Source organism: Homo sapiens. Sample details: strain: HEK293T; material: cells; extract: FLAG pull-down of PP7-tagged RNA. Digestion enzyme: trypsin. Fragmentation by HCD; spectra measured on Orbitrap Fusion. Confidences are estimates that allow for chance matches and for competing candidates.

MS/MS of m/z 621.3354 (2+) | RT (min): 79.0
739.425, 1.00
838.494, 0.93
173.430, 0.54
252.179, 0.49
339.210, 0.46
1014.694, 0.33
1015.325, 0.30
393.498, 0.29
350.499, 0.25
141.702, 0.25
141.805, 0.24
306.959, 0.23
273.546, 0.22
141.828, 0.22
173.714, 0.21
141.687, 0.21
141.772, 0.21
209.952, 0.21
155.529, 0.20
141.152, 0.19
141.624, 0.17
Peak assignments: y2 +PK(+8.01) 252.18, y3 +S 339.21, y7 739.43, y8 +V 838.49
Peptide call: SGSTAVGVMISPK(+8.01) - fairly high, 85%
Calculated monoisotopic mass: 1240.6577 Da
Precursor error: -1.1 ppm
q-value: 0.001
Source protein: Protein phosphatase 1B (PPM1B, O75688)
Stretches of unproven order: S1-A5, G7-I10, P12-K13